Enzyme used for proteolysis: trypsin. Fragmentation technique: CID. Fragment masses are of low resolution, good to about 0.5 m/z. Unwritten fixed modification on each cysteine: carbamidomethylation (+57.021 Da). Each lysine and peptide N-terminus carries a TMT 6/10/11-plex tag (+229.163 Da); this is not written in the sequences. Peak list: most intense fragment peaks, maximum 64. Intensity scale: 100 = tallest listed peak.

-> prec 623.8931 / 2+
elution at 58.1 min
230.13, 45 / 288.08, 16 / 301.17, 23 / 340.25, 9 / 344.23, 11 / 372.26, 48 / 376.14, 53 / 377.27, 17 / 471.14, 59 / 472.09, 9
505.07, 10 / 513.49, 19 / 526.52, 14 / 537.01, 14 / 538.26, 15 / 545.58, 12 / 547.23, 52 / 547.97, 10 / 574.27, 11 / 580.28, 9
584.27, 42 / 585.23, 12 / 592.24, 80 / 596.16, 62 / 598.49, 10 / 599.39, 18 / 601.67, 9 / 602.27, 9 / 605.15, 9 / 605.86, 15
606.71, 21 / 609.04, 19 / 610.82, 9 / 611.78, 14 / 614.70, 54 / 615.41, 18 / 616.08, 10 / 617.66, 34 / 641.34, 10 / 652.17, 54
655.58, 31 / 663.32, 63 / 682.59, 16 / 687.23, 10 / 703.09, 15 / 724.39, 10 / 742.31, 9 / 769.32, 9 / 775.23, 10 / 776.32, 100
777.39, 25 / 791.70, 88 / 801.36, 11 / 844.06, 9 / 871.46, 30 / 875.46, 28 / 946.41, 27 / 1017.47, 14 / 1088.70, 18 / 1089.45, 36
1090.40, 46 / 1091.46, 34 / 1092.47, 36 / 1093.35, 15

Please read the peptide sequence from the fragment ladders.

Precursor m/z = 623.8931, charge = 2+, neutral mass = 1245.772 Da.

y ladder, read from the C-terminal end, beginning with water plus a proton (19.018):
y1 376.14: +357.12 = K(+229.16)
y3 592.24: +216.10 = a gap that may be D + T, or E + S (this step gives no order)
y4 663.32: +71.08 = A
y5 776.32: +113.00 = L/I
y6 875.46: +99.14 = V
y7 946.41: +70.95 = A
Gap between the last y ion and the whole peptide (MH+): 300.37 = A with the terminal +229.16

b ions read from the N-terminal end; the starting point is a proton (1.007):
b1 301.17: +300.16 = A with the terminal +229.16
b2 372.26: +71.09 = A
b3 471.14: +98.88 = V
b4 584.27: +113.13 = L/I
b6 742.31: +158.04 = a gap that may be A + S, or G + T (this step gives no order)
b7 871.46: +129.15 = E
Whole peptide (MH+, less water) minus the last b ion: 357.31 = K(+229.16)

The complement of y 592.24 lies 86.76 from b 742.31: S

Peptide: AAVLASEK | calculated mass: 1245.770 Da. The mass differences alone cannot distinguish L from I.

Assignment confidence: confident
Interpreted peaks:
* 776.32 = y5
* 592.24 = y3
* 663.32 = y4
* 471.14 = b3
* 614.70 = prec-18^2
* 376.14 = y1
* 372.26 = b2
* 584.27 = b4
* 871.46 = b7
* 875.46 = y6
* 946.41 = y7
* 777.39 = y5 isotope
* 301.17 = b1
* 377.27 = y1 isotope
* 585.23 = b4 isotope
* 344.23 = a2
* 574.27 = y3-18
* 724.39 = b6-18
* 472.09 = b3 isotope
* 742.31 = b6